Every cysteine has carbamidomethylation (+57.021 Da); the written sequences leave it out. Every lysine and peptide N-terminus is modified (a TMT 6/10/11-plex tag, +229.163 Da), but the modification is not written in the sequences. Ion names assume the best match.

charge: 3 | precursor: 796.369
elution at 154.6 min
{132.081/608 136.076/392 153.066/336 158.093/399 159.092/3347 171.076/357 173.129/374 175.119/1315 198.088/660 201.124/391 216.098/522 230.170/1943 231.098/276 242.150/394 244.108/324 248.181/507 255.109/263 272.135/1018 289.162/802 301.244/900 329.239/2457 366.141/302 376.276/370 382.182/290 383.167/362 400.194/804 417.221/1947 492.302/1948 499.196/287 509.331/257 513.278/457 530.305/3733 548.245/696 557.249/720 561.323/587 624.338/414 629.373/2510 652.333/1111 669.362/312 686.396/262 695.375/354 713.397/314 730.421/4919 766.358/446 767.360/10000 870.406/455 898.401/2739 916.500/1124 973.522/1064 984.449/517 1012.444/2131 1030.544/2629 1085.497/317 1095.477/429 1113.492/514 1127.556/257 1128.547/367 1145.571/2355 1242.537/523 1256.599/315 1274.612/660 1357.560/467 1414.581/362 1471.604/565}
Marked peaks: 175.119 y1 +R | 289.162 y2 +N | 417.221 y3 +Q | 530.305 y4 +I | 629.373 y5 +V | 730.421 y6 +T | 916.500 y7 +W | 973.522 y8 +G | 1030.544 y9 +G | 1145.571 y10 +N[Deamidated] | 1274.612 y11 +E | 329.239 b1 +V | 492.302 b2 +Y | 652.333 b3 +C | 767.360 b4 +D | 898.401 b5 +M | 1012.444 b6 +N | 1113.492 b7 +T | 1242.537 b8 +E | 1357.560 b9 +N[Deamidated] | 1414.581 b10 +G | 1471.604 b11 +G | 158.093 y1-17 | 272.135 y2-17 | 400.194 y3-17 | 513.278 y4-17 | 713.397 y6-17 | 1127.556 y10-18 | 1128.547 y10-17 | 1256.599 y11-18 | 1095.477 b7-18 | 301.244 a1 | 624.338 a3 | 870.406 a5 | 984.449 a6 | 1085.497 a7 | 173.129 internal-TV-28 | 198.088 internal-NT-18 | 201.124 internal-TV | 216.098 internal-NT | 231.098 internal-TE | 242.150 internal-IQ | 244.108 internal-GW | 136.076 imm Y | 159.092 imm W | 230.170 tag ion
Shortlist:
  VYCDMNTEN[Deamidated]GGWTVIQNR (prob. 99%)
PTMs: deamidation on N9
Formula: C98[13C]4H156N27[15N]O34S2
Bonds covered: 17 of 17
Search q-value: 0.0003
Source protein: Fibrinogen beta chain (FGB, P02675)
Location: 268-285
Protein's organism: Homo sapiens
Neutral mass: 2386.085 Da

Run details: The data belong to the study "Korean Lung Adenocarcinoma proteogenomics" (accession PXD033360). Derived from Homo sapiens. Conditions of this sample: material: lung tissue; clinical group: never-smoker lung adenocarcinoma without EGFR or ALK alteration; extract: tryptic peptides, high-pH reversed-phase fraction, global proteome; fraction: 8. Enzymatic digestion was performed using trypsin. Spectra from Q Exactive, fragmentation method HCD.